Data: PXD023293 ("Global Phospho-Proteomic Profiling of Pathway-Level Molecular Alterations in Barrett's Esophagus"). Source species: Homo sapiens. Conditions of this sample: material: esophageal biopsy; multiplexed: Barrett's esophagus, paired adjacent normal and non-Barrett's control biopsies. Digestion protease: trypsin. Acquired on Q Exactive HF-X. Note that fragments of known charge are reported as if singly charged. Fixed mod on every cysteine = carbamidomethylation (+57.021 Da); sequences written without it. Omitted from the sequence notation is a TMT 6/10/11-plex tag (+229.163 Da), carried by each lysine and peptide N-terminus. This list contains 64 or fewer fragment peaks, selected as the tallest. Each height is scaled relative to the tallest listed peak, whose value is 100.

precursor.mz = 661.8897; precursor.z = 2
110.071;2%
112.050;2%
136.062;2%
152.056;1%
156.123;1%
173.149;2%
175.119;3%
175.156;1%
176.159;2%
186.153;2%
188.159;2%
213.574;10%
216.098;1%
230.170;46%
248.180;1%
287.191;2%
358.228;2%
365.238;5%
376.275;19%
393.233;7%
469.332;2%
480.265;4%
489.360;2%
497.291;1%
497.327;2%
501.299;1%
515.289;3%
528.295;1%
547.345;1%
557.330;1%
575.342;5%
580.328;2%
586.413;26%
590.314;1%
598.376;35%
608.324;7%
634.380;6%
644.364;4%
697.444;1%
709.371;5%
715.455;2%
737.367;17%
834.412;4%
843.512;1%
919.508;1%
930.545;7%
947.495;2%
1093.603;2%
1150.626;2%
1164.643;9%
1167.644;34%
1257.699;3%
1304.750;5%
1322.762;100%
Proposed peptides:
* YSQEPIK	0.99
Molecular formula: C55[13C]8H101N11[15N]2O17
Cleavages seen: 6 of 6
Source protein: U3 small nucleolar RNA-associated protein 15 homolog (UTP15, Q8TED0)
Annotation: {"precursor": 1322.762, "intact tag": 230.170, "y3": 586.413, "y1": 376.275, "b4": 737.367, "y6": 930.545, "b1": 393.233, "b3": 608.324, "a1": 365.238, "a4": 709.371, "b2": 480.265, "b5": 834.412, "y2": 489.360, "a3": 580.328, "b6": 947.495, "y4": 715.455, "y4(2+)": 358.228, "y4-H2O": 697.444, "b3-H2O": 590.314, "y5": 843.512, "a6": 919.508}